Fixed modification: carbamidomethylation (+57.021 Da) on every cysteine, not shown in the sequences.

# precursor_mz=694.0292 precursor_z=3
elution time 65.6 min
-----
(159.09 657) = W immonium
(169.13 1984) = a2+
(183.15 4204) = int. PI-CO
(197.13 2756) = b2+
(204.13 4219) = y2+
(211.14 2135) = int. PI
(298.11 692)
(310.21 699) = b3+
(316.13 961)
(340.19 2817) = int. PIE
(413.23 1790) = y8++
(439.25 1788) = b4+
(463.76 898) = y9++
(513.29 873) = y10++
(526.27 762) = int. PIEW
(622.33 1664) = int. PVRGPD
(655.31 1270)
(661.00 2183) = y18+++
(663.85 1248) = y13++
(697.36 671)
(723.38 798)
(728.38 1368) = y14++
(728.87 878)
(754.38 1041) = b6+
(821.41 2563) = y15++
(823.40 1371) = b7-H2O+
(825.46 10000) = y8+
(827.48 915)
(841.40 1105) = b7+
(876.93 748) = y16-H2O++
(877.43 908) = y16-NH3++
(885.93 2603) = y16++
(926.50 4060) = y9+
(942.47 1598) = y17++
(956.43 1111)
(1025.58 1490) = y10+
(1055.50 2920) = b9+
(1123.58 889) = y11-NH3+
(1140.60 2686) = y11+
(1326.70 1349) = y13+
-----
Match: VPIEWESVDVTPVRGPDGK
Confidence: almost certain
Alternatives: none found
Formula: C93H146N24O30
Monoisotopic mass: 2079.0637 Da
Bonds covered: 12 of 18
From protein: Isocitrate dehydrogenase [NAD] subunit, mitochondrial (100115212, A0A7M7Q8T7)
Protein's organism: Nasonia vitripennis
Observed mass: 2079.066 Da
Order taken from the database: P12-D17, G18-K19

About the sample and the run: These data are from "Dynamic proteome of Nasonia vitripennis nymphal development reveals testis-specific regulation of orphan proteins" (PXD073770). Sample source (organism): Nasonia vitripennis. The protease here was trypsin. The instrument used was Q Exactive HF.